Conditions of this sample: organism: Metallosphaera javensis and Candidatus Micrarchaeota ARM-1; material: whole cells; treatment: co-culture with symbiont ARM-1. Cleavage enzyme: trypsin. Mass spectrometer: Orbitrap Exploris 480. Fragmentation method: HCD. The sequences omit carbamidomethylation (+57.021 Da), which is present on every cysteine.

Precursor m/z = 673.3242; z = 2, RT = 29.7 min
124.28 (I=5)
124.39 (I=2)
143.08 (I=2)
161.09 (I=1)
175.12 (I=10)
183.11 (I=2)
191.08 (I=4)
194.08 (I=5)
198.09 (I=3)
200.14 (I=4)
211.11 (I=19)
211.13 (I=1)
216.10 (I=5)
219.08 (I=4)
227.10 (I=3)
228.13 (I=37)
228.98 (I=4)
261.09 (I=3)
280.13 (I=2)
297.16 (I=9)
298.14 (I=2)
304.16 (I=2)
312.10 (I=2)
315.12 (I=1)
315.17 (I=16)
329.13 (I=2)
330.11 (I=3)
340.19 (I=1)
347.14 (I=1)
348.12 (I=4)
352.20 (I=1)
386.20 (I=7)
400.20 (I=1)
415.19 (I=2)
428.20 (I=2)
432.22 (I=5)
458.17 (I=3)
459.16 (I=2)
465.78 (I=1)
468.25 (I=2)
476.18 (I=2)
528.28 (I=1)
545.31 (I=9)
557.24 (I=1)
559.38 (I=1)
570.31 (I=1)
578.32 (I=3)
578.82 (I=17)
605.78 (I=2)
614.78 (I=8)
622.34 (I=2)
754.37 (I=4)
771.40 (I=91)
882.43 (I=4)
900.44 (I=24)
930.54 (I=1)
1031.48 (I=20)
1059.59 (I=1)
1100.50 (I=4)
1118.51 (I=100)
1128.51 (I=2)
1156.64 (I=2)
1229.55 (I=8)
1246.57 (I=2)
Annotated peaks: y1 +R at 175.12, y2 +E at 304.16, y3 +Q at 432.22, y4 +I at 545.31, y6 +PE at 771.40, y6(2+) at 386.20, y7 +E at 900.44, y8 +M at 1031.48, y9 +S at 1118.51, y10 +Q at 1246.57, b2 +VQ at 228.13, b3 +S at 315.17, y3-NH3 at 415.19, y4-NH3 at 528.28, y6-NH3 at 754.37, y7-H2O at 882.43, y9-H2O at 1100.50, y10-NH3 at 1229.55, y10-H2O(2+) at 614.78, b2-NH3 at 211.11, b3-H2O at 297.16, b3-NH3 at 298.14, b4-H2O at 428.20, b5-H2O at 557.24, a2 at 200.14, internal-SM-CO at 191.08, internal-QS-H2O at 198.09, internal-QS at 216.10, internal-SM at 219.08, internal-EP at 227.10, internal-ME at 261.09, internal-QSM-H2O at 329.13, internal-SME-H2O at 330.11, internal-PEI at 340.19, internal-QSM at 347.14, internal-SME at 348.12, internal-PEIQ at 468.25, internal-QSME at 476.18
Best hit: VQSMEPEIQER (99%)
Modifications: none; Formula: C55H92N16O21S; Theoretical neutral mass: 1344.6344 Da; Share of listed intensity explained: 87%; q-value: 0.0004